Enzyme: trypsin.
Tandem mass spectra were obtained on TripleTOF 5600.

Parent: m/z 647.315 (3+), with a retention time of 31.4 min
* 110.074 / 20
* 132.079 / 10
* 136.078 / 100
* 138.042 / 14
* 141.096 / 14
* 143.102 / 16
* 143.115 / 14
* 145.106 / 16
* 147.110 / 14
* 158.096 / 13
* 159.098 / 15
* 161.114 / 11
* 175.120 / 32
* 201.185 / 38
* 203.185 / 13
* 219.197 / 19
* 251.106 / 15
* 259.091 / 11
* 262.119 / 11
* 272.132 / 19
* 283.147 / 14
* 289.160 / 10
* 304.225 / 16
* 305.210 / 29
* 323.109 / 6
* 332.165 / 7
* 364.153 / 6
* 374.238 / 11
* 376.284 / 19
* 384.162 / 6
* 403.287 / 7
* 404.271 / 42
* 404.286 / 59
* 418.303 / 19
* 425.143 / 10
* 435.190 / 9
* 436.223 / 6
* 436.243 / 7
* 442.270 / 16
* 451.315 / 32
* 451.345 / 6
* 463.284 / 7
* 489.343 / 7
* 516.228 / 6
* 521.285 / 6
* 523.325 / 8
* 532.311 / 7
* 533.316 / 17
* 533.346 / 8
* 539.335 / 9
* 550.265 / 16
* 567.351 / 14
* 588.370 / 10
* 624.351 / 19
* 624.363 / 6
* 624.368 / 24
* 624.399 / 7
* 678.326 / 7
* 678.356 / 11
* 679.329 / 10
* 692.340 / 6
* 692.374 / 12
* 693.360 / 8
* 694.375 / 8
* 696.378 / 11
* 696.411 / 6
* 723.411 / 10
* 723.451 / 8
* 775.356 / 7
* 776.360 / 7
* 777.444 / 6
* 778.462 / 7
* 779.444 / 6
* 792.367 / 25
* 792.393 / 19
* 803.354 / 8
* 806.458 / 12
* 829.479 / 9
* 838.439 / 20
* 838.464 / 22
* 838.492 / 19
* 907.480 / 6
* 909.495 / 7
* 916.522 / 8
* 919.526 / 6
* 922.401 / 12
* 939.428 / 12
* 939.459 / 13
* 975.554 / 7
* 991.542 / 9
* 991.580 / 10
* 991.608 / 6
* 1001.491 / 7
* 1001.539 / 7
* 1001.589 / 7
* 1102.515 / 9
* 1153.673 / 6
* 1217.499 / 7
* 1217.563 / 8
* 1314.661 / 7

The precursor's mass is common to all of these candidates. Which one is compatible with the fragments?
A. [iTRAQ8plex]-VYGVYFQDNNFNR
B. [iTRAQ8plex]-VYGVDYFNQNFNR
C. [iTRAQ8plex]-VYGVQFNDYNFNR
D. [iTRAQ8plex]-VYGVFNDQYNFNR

Option B. b and y ions matched to peaks: 7 for A, 13 for B, 7 for C and 7 for D.

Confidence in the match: 99%
Annotation:
ion	m/z
imm. Y	136.078
y1	175.120
y2-NH3	272.132
y2	289.160
a1	376.284
b1	404.286
internal-YGVD	435.190
y3	436.223
y4	550.265
b2	567.351
b3	624.368
y5	678.326
y6-NH3	775.356
y6-NH3 isotope	776.360
y6	792.367
b5	838.464
y7-NH3	922.401
y7	939.428
b6	1001.539
y8	1102.515